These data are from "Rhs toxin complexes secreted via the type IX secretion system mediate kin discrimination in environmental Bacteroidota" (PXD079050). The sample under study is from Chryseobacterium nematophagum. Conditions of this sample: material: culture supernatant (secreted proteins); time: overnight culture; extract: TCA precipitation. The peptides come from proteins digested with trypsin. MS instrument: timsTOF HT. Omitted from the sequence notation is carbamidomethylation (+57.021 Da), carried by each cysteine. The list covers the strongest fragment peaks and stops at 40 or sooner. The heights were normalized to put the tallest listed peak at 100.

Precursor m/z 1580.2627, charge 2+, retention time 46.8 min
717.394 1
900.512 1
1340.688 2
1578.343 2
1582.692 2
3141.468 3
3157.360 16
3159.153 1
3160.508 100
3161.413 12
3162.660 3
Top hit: SLGYPVVAINPNDPNVQPEDGYQQM[Oxidation]IER
Reliability: toss-up
Neutral mass: 3158.511 Da
Fragment matches:
* 900.512 = b9
* 1340.688 = b13